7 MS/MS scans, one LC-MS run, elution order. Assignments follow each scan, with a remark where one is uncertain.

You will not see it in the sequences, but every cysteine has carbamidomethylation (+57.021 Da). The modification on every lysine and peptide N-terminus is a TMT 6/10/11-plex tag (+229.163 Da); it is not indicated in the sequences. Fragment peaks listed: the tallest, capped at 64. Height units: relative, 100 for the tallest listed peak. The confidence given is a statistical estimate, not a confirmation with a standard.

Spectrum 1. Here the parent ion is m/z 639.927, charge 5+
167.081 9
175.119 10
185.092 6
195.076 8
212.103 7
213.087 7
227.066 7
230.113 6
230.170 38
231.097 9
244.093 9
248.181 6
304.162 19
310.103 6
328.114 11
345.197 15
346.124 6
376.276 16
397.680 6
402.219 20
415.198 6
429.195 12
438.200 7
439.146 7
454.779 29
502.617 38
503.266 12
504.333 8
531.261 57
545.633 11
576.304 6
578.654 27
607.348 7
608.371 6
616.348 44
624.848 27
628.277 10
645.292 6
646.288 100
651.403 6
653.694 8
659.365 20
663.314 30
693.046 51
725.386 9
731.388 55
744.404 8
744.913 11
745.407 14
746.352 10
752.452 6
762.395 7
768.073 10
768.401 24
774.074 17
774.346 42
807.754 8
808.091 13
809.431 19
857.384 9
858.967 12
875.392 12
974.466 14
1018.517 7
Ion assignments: 376.276: y1+, 504.333: y2+, 651.403: y3+, 752.452: y4+, 454.779: y5++, 624.848: y9++, 502.617: y11+++, 545.633: y12+++, 578.654: y13+++, 616.348: y14+++, 659.365: y15+++, 693.046: y16+++, 731.388: y17+++, 774.074: y18+++, 807.754: y19+++, 345.197: b1+, 402.219: b2+, 531.261: b3+, 646.288: b4+, 774.346: b5+, 875.392: b6+, 744.913: y11-NH3++, 809.431: y12-NH3++, 858.967: y13-NH3++, 628.277: b4-H2O+, 857.384: b6-H2O+, 503.266: a3+, 746.352: a5+, 212.103: int. QT-H2O, 213.087: int. TE-H2O, 230.113: int. QT, 231.097: int. TE, 244.093: int. DQ, 328.114: int. DTE-H2O, 346.124: int. DTE, 230.170: tag ion, 808.091: y19+++ isotope
Candidate sequences: {"DGEDQTQDTELVETRPAGDRTFQK with an M+1 precursor": "99%"}

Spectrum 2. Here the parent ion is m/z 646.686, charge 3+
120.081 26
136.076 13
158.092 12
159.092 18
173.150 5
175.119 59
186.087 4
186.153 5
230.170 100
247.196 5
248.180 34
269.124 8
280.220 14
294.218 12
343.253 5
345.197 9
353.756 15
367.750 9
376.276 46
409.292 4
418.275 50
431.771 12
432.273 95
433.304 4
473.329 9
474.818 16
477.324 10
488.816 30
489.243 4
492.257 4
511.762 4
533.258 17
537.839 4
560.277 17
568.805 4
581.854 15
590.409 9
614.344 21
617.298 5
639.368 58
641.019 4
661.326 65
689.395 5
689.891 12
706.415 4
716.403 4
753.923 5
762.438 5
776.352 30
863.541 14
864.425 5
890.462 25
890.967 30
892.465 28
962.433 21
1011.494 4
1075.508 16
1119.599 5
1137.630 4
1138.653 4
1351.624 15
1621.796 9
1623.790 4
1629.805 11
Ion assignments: 175.119: y1+, 489.243: y4+, 560.277: y5+, 661.326: y6+, 776.352: y7+, 962.433: y8+, 1075.508: y9+, 1351.624: y11+, 294.218: b1++, 367.750: b2++, 863.541: b3+, 432.273: b3++, 488.816: b4++, 581.854: b5++, 639.368: b6++, 689.891: b7++, 753.923: b9++, 158.092: y1-NH3+, 716.403: b8-H2O++, 186.087: int. GQ, 120.081: immonium F, 159.092: immonium W, 230.170: tag ion
Candidate sequences: {"KFEIWDTAGQER": "99%"}

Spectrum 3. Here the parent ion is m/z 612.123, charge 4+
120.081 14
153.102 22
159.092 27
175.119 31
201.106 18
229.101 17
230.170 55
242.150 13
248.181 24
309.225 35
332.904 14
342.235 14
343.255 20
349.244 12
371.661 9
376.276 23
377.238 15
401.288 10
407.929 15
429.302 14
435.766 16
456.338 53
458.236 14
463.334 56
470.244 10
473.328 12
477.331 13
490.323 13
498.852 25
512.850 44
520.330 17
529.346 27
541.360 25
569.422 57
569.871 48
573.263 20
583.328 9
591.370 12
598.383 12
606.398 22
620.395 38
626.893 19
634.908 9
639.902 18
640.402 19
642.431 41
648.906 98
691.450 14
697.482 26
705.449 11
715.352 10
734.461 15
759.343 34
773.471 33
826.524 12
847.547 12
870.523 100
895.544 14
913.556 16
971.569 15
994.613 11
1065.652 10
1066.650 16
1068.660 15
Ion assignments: 175.119: y1+, 401.288: y3+, 529.346: y4+, 642.431: y5+, 773.471: y6+, 870.523: y7+, 435.766: y7++, 971.569: y8+, 1066.650: y9-H2O+, 230.170: tag ion
Candidate sequences: {"KLGM(+15.99)IAGGTGITPMLQLIR with an M+1 precursor": "80%"}

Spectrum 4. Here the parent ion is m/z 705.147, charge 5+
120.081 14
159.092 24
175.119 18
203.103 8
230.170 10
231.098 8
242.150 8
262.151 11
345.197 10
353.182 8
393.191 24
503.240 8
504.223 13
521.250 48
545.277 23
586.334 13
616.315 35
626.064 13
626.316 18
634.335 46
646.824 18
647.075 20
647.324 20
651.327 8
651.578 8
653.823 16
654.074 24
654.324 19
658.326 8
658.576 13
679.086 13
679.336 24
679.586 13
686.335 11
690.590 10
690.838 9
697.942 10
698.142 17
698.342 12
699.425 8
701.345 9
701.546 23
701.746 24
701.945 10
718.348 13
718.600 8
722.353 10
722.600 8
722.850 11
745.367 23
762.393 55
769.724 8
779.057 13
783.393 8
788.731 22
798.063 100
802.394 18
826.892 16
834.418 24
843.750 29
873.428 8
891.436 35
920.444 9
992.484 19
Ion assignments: 175.119: y1+, 262.151: y2+, 393.191: y3+, 521.250: y4+, 634.335: y5+, 762.393: y6+, 891.436: y7+, 992.484: y8+, 345.197: b1+, 545.277: b3+, 616.315: b4+, 802.394: b5+, 647.324: b9++, 826.892: b12++, 679.336: b15+++, 722.353: b16+++, 779.057: b18+++, 798.063: b19+++, 843.750: b20+++, 920.444: b22+++, 503.240: y4-H2O+, 504.223: y4-NH3+, 745.367: y6-NH3+, 873.428: y7-H2O+, 701.345: p-H2O^5, 701.546: p-NH3^5, 203.103: int. TE-CO, 231.098: int. TE, 242.150: int. QL, 120.081: immonium F, 159.092: immonium W, 230.170: tag ion, 701.746: p-NH3^5 isotope, 701.945: p-NH3^5 2nd isotope
Candidate sequences: {"DAEAWFTSRTEELNREVAGHTEQLQMSR with an M+1 precursor": "95%"}

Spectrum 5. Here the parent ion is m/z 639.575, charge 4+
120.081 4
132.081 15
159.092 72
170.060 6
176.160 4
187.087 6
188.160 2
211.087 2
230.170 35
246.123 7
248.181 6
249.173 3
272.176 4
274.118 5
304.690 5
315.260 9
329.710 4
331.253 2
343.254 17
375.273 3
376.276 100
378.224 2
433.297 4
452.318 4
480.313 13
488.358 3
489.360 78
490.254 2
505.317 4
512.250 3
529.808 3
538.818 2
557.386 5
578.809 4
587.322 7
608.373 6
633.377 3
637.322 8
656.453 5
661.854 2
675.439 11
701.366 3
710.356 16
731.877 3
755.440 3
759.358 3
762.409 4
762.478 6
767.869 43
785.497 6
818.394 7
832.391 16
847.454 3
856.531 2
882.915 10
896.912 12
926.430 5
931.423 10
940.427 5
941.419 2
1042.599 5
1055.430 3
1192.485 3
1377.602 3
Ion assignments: 376.276: y1+, 489.360: y2+, 675.439: y3+, 762.478: y4+, 343.254: b1+, 480.313: b2+, 608.373: b3+, 304.690: b3++, 755.440: b4+, 378.224: b4++, 529.808: b6++, 587.322: b7++, 710.356: b9++, 767.869: b10++, 512.250: b10+++, 832.391: b11++, 896.912: b12++, 940.427: b13++, 329.710: y3-NH3++, 578.809: b7-NH3++, 759.358: b10-NH3++, 931.423: b13-H2O++, 315.260: a1+, 452.318: a2+, 246.123: int. SW-CO, 274.118: int. SW, 120.081: immonium F, 159.092: immonium W, 230.170: tag ion
Candidate sequences: {"LHQFFRDMDDEESWIK with an M+1 precursor": "99%"}

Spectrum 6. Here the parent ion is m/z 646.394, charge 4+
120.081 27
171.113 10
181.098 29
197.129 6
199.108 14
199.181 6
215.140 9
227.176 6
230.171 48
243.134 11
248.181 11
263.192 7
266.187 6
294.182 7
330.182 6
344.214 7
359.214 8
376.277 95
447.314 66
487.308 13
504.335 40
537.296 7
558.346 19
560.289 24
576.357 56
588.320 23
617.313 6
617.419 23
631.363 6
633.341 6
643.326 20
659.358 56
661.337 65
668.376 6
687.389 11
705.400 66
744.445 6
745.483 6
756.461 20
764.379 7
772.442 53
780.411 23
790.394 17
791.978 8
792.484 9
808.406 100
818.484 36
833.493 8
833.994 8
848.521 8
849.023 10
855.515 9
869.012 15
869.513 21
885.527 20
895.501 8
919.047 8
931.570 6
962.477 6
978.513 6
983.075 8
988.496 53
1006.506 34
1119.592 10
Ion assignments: 376.277: y1+, 504.335: y2+, 617.419: y3+, 745.483: y4+, 756.461: y11++, 791.978: y12++, 848.521: y13++, 359.214: b1+, 588.320: b3+, 659.358: b4+, 772.442: b5+, 885.527: b6+, 833.493: b13++, 869.012: b14++, 487.308: y2-NH3+, 631.363: a4+, 744.445: a5+, 668.376: int. PTRELA, 230.171: tag ion, 792.484: y12++ isotope, 833.994: b13++ isotope, 849.023: y13++ isotope, 869.513: b14++ isotope
Candidate sequences: {"ETQALILAPTRELAVQIQK with an M+2 precursor": "99%"}

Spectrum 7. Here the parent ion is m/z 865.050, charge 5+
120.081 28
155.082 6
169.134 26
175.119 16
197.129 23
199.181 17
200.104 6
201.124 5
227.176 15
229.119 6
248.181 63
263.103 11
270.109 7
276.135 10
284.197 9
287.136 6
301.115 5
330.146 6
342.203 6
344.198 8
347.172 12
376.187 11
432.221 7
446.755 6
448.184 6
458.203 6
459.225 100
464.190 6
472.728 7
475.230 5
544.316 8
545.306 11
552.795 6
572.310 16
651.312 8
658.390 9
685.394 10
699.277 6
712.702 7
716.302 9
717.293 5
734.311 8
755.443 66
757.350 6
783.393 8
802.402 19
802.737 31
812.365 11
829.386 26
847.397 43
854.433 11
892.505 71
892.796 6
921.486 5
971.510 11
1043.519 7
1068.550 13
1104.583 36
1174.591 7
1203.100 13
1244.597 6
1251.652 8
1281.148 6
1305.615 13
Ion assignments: 175.119: y1+, 432.221: y3+, 545.306: y4+, 658.390: y5+, 755.443: y6+, 892.505: y7+, 446.755: y7++, 1104.583: y9+, 552.795: y9++, 1251.652: y10+, 287.136: y2-NH3+, 270.109: int. GPD, 284.197: int. ILG, 301.115: int. QGD, 342.203: int. DLL, 344.198: int. PVF, 347.172: int. AFQ, 376.187: int. FDL, 448.184: int. FQGD, 459.225: int. PVFD, 572.310: int. PVFDL, 685.394: int. PVFDLL, 120.081: immonium F
Candidate sequences: {"QAFQGDSIPVFDLLILGVGPDGHTCSLFPDHPLLQER with an M+3 precursor": "50%", "Q(+0.98)AFQGDSIPVFDLLILGVGPDGHTCSLFPDHPLLQER with an M+2 precursor": "5%"}
The 1 Da shift has two readings: isotope or deamidation.

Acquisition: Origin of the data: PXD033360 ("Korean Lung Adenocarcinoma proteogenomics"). Species sampled: Homo sapiens. The sample: material: lung tissue; clinical group: never-smoker lung adenocarcinoma without EGFR or ALK alteration; extract: tryptic peptides, high-pH reversed-phase fraction, global proteome; fraction: 8. The digestion used trypsin. MS2 spectra: HCD, acquired on Q Exactive.